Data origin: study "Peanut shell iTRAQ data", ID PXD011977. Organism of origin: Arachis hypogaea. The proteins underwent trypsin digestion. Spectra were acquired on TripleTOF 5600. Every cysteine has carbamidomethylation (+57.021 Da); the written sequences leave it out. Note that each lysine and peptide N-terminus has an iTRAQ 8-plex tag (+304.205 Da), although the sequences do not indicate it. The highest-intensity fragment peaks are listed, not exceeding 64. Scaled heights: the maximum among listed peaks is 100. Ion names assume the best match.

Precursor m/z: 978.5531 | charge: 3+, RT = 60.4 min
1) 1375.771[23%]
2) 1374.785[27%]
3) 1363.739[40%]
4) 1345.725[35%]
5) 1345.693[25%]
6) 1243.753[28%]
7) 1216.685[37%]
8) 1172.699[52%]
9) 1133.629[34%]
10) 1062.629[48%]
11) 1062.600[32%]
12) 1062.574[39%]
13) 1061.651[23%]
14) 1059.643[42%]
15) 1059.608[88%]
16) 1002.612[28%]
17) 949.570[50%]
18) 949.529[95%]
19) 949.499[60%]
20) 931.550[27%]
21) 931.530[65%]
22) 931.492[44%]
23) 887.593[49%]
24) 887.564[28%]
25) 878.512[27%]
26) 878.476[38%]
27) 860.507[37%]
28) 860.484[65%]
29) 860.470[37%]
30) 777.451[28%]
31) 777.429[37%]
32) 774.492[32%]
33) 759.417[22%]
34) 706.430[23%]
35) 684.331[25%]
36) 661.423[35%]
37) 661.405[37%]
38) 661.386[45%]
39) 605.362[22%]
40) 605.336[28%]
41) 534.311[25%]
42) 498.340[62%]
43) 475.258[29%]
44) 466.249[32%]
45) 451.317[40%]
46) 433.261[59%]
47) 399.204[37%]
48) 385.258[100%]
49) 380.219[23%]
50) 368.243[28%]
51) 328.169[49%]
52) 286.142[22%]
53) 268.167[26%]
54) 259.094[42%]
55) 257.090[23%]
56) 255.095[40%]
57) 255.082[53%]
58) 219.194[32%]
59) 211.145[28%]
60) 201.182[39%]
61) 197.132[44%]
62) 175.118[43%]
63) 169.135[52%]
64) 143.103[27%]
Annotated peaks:
- y1 +R, 175.12
- y3 +PL, 385.26
- y4 +I, 498.34
- y5 +Y, 661.41
- y6 +I, 774.49
- y7 +L, 887.56
- y8 +D, 1002.61
- y9 +G, 1059.61
- y10 +L, 1172.70
- y11 +A, 1243.75
- y12 +M, 1374.79
- b2 +QT, 534.31
- b3 +A, 605.36
- b5 +TA, 777.45
- b6 +T, 878.48
- b7 +A, 949.53
- b8 +I, 1062.60
- b9 +A, 1133.63
- b11 +TE, 1363.74
- b5-H2O, 759.42
- b6-H2O, 860.48
- b7-H2O, 931.53
- b10-H2O, 1216.69
- b11-H2O, 1345.73
- int. IP, 211.15
- int. LGD, 286.14
- int. PVM, 328.17
- int. PVMA, 399.20
Leading candidate: QTATATAIATEPVMALGDLIYIPLR 0.99
Molecular formula: C125[13C]7H221N32[15N]O39S | Precursor error: +4.2 ppm | Share of listed intensity explained: 48% | Taxon: Arachis hypogaea